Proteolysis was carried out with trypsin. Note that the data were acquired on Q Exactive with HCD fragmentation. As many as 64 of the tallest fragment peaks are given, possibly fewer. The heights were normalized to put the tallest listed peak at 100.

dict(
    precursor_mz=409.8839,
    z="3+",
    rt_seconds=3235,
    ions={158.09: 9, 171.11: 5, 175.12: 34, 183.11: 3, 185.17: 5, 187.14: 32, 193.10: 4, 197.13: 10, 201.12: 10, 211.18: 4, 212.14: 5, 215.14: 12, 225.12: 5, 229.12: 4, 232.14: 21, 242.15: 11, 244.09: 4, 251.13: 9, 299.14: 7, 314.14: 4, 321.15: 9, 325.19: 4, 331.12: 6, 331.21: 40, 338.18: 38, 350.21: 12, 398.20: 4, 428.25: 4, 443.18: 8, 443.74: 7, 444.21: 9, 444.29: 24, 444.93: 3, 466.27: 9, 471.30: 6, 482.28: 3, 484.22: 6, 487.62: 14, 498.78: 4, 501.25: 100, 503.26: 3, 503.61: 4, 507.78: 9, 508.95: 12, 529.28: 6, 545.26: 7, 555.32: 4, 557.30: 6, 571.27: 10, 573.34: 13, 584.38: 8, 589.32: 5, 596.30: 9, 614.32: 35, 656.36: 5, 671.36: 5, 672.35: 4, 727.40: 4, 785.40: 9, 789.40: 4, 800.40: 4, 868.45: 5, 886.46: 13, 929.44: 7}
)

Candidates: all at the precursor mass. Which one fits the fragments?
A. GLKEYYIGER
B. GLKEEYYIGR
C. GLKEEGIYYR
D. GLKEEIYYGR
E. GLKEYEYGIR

Selected: C, GLKEEGIYYR. The number of matched b and y ions is 6 for A, 9 for B, 13 for C, 9 for D and 6 for E.

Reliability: 99%
Peak identities:
mz,ion
158.09,y1-NH3
171.11,b2
175.12,y1
251.13,y3(2+)
321.15,y2-NH3
338.18,y2
428.25,b4
444.21,int KEEG
484.22,y3-NH3
501.25,y3
529.28,y8(2+)
557.30,b5
596.30,b6-H2O
614.32,b6
671.36,y5
727.40,b7
800.40,y6
929.44,y7
Looks chimeric with: TLKPSEELVGR/3 at m/z 410.23, with b2 215.14, y2 232.14, y3 331.21, y4 444.29, y5 573.34, b6 656.36, b7 785.40, y8 886.46